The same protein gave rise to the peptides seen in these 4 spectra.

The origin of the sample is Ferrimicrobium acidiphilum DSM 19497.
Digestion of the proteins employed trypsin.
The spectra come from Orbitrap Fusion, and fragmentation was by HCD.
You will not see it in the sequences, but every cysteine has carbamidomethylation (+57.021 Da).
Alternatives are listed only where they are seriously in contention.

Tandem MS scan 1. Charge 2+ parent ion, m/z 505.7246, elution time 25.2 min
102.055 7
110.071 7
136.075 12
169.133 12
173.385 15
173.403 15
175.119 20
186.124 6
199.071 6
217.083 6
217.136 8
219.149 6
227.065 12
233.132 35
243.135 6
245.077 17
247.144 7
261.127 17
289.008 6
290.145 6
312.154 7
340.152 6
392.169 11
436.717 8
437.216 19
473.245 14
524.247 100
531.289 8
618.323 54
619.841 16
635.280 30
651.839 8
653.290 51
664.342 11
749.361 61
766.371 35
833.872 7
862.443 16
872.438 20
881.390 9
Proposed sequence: EDLESFDR
Assignment confidence: 99%
Assigned peaks: 524.247 = y4, 653.290 = y5, 766.371 = y6, 635.280 = y5-H2O, 175.119 = y1, 437.216 = y3, 245.077 = b2, 227.065 = b2-H2O, 881.390 = y7, 102.055 = a1, 243.135 = int. LE, 290.145 = y2, 217.083 = a2, 340.152 = b3-H2O
Probably co-isolated: M(ox)LMSELNR, charge 2, m/z 505.24; its peaks: 261.127 = b2, 392.169 = b3, 531.289 = y4, 618.323 = y5, 749.361 = y6, 862.443 = y7

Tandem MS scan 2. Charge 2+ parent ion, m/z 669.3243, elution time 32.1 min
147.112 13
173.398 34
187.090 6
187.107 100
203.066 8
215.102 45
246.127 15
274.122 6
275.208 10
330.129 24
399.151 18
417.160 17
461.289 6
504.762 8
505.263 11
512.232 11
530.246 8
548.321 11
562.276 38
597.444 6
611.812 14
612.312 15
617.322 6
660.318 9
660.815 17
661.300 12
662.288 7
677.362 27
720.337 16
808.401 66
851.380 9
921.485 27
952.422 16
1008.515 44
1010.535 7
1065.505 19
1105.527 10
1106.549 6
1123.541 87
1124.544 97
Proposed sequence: DVDSLMESWKK
Assignment confidence: 99%
Assigned peaks: 187.107 = a2, 1124.544 = y9 13C, 1123.541 = y9, 808.401 = y6, 215.102 = b2, 1008.515 = y8, 562.276 = y9++, 677.362 = y5, 921.485 = y7, 330.129 = b3, 399.151 = b4-H2O, 417.160 = b4, 660.815 = prec-NH3++, 612.312 = y10++ 13C, 611.812 = y10++, 147.112 = y1, 548.321 = y4, 512.232 = b5-H2O, 1105.527 = y9-H2O, 275.208 = y2, 660.318 = prec-H2O++, 504.762 = y8++, 530.246 = b5, 203.066 = int. DS, 461.289 = y3

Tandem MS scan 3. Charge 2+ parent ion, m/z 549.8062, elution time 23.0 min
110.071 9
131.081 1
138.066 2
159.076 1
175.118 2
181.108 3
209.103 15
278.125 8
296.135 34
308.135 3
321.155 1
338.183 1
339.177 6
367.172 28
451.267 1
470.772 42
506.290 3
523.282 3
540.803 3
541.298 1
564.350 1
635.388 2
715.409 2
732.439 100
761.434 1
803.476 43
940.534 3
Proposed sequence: SAHAPALLYR
Assignment confidence: 99%
Assigned peaks: 732.439 = y6, 803.476 = y7, 470.772 = y8++, 296.135 = b3, 367.172 = b4, 209.103 = int. AH, 110.071 = Imm-H, 278.125 = b3-H2O, 339.177 = a4, 940.534 = y8, 506.290 = y9++, 540.803 = prec-H2O++, 181.108 = int. AH-CO, 175.118 = y1, 635.388 = y5, 715.409 = y6-NH3, 541.298 = prec-NH3++, 761.434 = b8, 564.350 = y4, 338.183 = y2, 131.081 = a2, 321.155 = y2-NH3, 451.267 = y3, 159.076 = b2

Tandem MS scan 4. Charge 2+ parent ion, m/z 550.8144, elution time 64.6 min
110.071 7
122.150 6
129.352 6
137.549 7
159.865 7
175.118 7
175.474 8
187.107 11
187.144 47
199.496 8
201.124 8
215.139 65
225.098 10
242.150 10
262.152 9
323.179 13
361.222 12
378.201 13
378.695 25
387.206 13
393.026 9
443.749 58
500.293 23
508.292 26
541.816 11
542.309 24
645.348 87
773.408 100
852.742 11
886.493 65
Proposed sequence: TLIQHFVSR
Assignment confidence: 99%
Assigned peaks: 773.408 = y6, 645.348 = y5, 886.493 = y7, 215.139 = b2, 443.749 = y7++, 187.144 = a2, 508.292 = y4, 378.695 = y6-NH3++, 542.309 = prec-NH3++, 500.293 = y8++, 378.201 = y6-H2O++, 387.206 = y6++, 323.179 = y5++, 361.222 = y3, 187.107 = int. VS, 541.816 = prec-H2O++, 242.150 = int. IQ, 262.152 = y2, 175.118 = y1, 110.071 = Imm-H

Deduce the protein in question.
Ribonuclease G (rng, A0A0D8FY37).

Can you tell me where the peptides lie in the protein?
TLIQHFVSR (123-131), EDLESFDR (180-187), DVDSLMESWKK (282-292), SAHAPALLYR (299-308).

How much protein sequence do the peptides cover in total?
38 of 521 residues, which is 7%.